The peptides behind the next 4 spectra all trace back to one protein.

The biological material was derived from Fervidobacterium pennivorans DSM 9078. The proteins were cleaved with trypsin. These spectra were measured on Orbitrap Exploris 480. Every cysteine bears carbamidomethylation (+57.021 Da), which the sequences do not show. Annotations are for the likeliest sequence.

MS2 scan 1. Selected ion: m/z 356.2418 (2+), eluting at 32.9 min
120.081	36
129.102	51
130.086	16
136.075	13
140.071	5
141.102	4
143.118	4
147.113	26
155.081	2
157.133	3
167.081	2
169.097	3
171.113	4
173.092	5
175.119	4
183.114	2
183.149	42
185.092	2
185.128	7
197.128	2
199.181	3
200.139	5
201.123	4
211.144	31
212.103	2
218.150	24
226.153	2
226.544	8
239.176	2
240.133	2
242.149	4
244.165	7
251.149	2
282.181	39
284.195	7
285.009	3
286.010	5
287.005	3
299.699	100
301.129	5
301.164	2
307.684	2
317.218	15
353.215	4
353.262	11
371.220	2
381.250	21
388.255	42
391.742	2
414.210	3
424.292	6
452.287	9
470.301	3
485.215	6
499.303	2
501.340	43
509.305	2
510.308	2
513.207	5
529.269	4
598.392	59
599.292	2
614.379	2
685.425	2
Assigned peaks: y1-H2O 129.102, y1-NH3 130.086, int(AV-CO) 143.118, y1 147.113, int(LA-CO) 157.133, int(AV) 171.113, a2 183.149, int(LA) 185.128, y2-H2O 200.139, y2-NH3 201.123, b2 211.144, y2 218.150, int(AVA) 242.149, int(PLA) 282.181, int(LAV) 284.195, y6++ 299.699, y3 317.218, int(PLAV) 381.250, y4 388.255, int(PLAVA) 452.287, y5 501.340, y6 598.392
Sequence: IPLAVAK (confidence 0.99)

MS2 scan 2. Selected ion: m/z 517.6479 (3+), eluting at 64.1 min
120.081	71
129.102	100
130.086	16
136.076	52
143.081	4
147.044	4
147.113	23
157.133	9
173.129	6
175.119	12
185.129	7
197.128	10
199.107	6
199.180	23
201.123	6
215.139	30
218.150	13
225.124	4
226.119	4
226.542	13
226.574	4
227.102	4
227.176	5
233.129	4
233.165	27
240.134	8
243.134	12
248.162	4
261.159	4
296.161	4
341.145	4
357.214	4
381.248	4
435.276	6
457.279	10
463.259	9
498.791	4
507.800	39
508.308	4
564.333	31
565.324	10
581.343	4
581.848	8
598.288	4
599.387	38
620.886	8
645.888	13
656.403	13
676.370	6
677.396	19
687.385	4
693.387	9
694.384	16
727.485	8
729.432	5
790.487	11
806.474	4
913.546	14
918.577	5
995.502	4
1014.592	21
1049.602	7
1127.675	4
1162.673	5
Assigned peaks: immonium F 120.081, y1-H2O 129.102, y1-NH3 130.086, y1 147.113, y2-NH3 201.123, y2 218.150, a2 233.165, b2 261.159, int(KID) 357.214, y5 565.324, y10++ 581.848, y11++ 645.888, y6-NH3 676.370, y6 693.387, y7 806.474, y9 1049.602, y10 1162.673
Sequence: FLKIDKIQFSIAK (confidence 0.99)

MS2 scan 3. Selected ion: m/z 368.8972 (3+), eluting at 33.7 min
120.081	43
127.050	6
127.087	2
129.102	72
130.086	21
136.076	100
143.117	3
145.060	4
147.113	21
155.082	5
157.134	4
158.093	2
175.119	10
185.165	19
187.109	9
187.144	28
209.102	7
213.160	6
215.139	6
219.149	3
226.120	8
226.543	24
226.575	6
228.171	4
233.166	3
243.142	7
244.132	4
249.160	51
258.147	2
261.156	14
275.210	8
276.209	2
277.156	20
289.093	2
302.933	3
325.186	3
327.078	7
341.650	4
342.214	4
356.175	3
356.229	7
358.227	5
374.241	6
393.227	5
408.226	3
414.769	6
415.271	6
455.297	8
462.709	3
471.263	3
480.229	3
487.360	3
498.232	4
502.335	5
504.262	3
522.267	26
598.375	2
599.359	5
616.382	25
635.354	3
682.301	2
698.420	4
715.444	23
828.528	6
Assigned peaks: y1-H2O 129.102, y1-NH3 130.086, immonium Y 136.076, y1 147.113, int(LV-CO) 185.165, int(LV) 213.160, y2-NH3 244.132, a2 249.160, y2 261.156, b2 277.156, int(VNK) 342.214, y3-H2O 356.229, y6++ 358.227, y3 374.241, y7++ 414.769, y7++ M+1 415.271, int(LVNK) 455.297, y4 502.335, y5 616.382, y6-NH3 698.420, y6 715.444, y7 828.528
Sequence: IYLVNKINK (confidence 0.99)

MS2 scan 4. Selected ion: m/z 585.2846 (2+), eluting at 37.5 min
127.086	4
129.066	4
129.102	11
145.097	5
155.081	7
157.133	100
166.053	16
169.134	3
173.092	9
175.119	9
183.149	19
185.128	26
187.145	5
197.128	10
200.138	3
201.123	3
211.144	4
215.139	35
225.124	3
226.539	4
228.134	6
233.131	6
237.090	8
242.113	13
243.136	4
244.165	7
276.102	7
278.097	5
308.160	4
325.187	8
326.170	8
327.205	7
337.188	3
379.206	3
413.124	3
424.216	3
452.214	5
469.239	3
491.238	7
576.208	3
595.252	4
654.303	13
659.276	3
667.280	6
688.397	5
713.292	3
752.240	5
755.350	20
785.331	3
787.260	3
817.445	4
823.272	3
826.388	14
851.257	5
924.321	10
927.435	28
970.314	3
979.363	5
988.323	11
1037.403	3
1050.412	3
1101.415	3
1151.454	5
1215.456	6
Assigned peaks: y1 175.119, a2 215.139, b2-H2O 225.124, b2 243.136, b3-H2O 326.170, y4 491.238, y5 654.303, y6 755.350, y7 826.388, y8 927.435
Sequence: EITATYNAMR (confidence 0.99)

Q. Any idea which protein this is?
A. Uncharacterized protein (Ferpe_0376, H9UAH3).

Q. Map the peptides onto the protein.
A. EITATYNAMR (15-24), IYLVNKINK (306-314), FLKIDKIQFSIAK (317-329), IPLAVAK (382-388).

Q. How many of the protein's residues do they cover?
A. Coverage = 39/388 residues = 10%.